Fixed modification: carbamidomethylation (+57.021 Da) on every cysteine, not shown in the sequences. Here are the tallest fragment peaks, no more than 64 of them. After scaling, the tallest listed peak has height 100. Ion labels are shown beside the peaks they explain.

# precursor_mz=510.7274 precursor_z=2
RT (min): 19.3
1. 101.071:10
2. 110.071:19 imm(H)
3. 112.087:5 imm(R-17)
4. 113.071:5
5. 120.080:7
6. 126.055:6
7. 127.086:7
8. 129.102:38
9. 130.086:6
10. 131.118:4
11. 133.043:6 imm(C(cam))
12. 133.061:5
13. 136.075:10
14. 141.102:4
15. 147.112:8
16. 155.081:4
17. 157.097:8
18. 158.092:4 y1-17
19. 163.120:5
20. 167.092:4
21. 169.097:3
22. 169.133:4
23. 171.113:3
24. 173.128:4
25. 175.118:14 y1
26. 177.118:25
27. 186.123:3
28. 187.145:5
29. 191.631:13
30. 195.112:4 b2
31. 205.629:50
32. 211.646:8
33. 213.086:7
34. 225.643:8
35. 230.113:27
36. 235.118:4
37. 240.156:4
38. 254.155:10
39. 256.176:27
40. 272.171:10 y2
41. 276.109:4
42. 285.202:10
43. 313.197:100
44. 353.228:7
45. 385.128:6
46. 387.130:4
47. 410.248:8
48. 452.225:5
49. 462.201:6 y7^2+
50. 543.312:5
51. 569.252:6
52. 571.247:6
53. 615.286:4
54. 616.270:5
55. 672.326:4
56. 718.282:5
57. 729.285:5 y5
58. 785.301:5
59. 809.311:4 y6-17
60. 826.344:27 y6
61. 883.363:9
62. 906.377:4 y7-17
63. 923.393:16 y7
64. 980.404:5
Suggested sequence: PPPCCHPR
Posterior probability: 99%
Elemental formula: C42H65N15O11S2; Precursor error: -2.6 ppm; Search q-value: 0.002; Peptide ends: one end was not made by the enzyme

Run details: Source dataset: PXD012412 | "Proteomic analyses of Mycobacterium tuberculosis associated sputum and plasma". Organisms in this study: Mycobacterium tuberculosis and Homo sapiens. The digestion used trypsin. Note that the data were acquired on Q Exactive with HCD fragmentation.